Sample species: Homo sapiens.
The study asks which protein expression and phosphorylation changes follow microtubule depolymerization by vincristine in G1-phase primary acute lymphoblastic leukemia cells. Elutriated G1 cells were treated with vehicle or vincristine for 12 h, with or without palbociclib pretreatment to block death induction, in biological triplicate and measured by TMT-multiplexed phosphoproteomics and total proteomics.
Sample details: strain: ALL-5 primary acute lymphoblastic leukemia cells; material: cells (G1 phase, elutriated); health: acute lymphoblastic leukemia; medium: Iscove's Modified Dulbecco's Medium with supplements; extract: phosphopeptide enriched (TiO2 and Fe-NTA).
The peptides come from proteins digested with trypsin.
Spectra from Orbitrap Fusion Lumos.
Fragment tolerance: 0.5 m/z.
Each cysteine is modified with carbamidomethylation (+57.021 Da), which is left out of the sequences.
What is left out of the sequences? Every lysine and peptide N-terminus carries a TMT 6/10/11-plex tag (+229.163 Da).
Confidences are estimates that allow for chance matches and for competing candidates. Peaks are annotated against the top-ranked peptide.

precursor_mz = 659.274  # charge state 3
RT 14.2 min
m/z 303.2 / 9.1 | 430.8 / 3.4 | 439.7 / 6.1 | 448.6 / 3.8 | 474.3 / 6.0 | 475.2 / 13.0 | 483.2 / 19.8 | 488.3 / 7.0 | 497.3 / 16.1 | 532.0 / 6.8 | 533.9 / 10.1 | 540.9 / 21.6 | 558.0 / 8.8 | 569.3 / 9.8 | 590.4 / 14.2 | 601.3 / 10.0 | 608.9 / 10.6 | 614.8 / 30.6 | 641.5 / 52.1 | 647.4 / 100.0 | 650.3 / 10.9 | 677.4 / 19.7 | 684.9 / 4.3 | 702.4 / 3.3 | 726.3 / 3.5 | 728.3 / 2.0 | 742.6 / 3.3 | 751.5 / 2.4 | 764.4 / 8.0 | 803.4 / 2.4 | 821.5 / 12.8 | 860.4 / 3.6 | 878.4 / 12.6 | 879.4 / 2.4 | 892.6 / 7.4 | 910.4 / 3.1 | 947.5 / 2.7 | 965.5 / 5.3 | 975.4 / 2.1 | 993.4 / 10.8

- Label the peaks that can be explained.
  303.2 is y2+; 475.2 is y4+; 590.4 is y5+; 677.4 is y6+; 764.4 is y7+; 821.5 is y8+; 878.4 is y9+; 439.7 is y9++; 965.5 is y10+; 483.2 is y10++; 533.9 is y11++; 726.3 is b4+; 910.4 is b6+; 650.3 is b11++; 751.5 is b13++; 803.4 is y8-H2O+; 860.4 is y9-H2O+; 430.8 is y9-H2O++; 947.5 is y10-H2O+; 474.3 is y10-H2O++; 993.4 is b7-H2O+; 540.9 is b8-H2O++; 558.0 is b10-H3PO4++; 601.3 is b11-H3PO4++; 641.5 is b11-H2O++; 684.9 is b12-H2O++; 702.4 is b13-H3PO4++; 879.4 is y9+ isotope

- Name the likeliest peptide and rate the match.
  VDDS[+79.9663]PSTSGGSSDGDQR - fairly confident

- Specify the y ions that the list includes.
  y2, y4, y5, y6, y7, y8, y9, y10 and y11.